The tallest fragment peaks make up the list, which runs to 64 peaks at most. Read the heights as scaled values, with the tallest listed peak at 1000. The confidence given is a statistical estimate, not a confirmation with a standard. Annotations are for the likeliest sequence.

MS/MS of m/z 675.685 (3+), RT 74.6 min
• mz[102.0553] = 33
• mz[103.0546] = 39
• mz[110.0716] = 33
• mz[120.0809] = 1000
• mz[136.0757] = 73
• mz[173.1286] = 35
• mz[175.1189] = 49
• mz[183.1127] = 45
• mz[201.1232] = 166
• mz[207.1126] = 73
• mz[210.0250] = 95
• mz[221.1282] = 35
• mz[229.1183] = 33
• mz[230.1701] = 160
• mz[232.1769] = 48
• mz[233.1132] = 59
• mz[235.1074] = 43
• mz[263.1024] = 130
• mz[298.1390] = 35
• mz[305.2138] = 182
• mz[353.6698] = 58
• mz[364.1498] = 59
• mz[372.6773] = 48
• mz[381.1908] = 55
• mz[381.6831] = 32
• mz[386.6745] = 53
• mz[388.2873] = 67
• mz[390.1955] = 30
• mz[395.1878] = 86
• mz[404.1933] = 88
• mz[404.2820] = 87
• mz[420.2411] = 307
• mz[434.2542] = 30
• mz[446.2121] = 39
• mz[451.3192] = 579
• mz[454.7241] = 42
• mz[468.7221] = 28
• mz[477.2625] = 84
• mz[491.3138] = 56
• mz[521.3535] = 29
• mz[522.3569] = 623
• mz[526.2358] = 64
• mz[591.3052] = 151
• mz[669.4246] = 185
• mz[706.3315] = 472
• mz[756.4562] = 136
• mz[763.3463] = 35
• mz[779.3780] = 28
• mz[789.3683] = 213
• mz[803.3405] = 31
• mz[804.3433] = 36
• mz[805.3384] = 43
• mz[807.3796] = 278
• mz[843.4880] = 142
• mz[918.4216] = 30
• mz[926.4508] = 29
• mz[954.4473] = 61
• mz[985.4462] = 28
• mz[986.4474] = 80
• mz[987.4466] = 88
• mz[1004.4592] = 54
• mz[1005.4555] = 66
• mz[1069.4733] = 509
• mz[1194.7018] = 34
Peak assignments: 451.3192 [y1] | 522.3569 [y2] | 669.4246 [y3] | 756.4562 [y4] | 843.4880 [y5] | 420.2411 [b1] | 477.2625 [b2] | 591.3052 [b3] | 706.3315 [b4] | 807.3796 [b5] | 954.4473 [b6] | 1069.4733 [b7] | 789.3683 [b5-H2O] | 926.4508 [a6] | 173.1286 [internal IS-CO] | 183.1127 [internal IS-H2O] | 201.1232 [internal IS] | 207.1126 [internal SF-CO] | 229.1183 [internal DI] | 235.1074 [internal SF] | 263.1024 [internal FD] | 364.1498 [internal DTF] | 120.0809 [imm F] | 305.2138 [cleaved tag]
First choice: (tmtpro)-N(deam)GNDTFDISSFAK(tmtpro) [high]
Molecular formula: C77[13C]14H139N17[15N]4O30
Theoretical neutral mass: 2024.0348 Da
Explained intensity: 72%
Bond coverage: 12 of 12
Order taken from the database: none

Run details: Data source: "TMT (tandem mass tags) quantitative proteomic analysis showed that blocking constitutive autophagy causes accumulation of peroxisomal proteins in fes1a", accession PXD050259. The biological material was derived from Arabidopsis thaliana. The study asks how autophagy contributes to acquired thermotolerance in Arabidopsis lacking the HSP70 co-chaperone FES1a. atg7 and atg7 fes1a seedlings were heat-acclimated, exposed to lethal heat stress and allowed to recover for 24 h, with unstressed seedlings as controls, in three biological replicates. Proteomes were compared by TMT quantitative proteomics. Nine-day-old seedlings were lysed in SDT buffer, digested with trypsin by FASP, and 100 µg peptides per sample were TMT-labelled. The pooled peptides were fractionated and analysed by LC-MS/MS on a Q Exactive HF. Sample conditions: material: seedlings; medium: MS solid medium. Protein digestion was performed with trypsin. Instrument: Q Exactive HF (fragmentation by HCD).